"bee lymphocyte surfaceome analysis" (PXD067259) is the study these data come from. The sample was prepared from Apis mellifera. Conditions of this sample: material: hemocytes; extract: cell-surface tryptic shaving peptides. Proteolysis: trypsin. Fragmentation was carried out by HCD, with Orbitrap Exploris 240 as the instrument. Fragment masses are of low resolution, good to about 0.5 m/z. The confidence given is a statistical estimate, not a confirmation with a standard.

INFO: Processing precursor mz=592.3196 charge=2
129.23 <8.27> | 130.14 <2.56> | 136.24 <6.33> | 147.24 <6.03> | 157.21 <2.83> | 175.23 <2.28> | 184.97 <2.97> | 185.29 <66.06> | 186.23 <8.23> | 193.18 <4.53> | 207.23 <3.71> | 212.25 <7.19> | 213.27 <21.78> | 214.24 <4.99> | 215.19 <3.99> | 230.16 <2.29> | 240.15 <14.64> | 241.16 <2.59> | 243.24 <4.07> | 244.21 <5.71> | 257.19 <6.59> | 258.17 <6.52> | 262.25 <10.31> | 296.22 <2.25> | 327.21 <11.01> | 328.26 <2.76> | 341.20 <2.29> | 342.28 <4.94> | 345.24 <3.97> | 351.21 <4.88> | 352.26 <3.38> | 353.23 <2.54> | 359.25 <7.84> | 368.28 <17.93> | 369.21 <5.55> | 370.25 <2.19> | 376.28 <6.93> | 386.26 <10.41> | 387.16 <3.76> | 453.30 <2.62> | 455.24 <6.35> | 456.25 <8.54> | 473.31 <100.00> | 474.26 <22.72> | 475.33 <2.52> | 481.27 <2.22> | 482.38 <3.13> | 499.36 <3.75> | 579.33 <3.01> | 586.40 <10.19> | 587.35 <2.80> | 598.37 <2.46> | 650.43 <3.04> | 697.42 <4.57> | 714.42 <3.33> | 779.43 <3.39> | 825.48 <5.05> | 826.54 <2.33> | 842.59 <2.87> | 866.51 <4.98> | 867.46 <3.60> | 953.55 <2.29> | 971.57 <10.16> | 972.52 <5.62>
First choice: VIEQQIPNDK (0.99)
Mods: none
Chemical formula: C51H86N14O18
Monoisotopic mass: 1182.6245 Da
Precursor error: +0.2 ppm
Backbone bonds with an ion: 8 of 9
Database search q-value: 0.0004
Taxon: Apis mellifera
Measured neutral mass: 1182.625 Da
Specificity: one end was not made by the enzyme
Stretches of unproven order: V1-I2
Annotated peaks: y1 at 147.24; y2 at 262.25; y3 at 376.28; y4 at 473.31; y5 at 586.40; y6 at 714.42; y7 at 842.59; y8 at 971.57; b2 at 213.27; b3 at 342.28; b5 at 598.37; y1-H2O at 129.23; y2-H2O at 244.21; y3-NH3 at 359.25; y4-NH3 at 456.25; y6-NH3 at 697.42; y7-NH3 at 825.48; y8-H2O at 953.55; b4-NH3 at 453.30; a2 at 185.29; y4 isotope at 474.26; y5 isotope at 587.35; y7-NH3 isotope at 826.54; y8 isotope at 972.52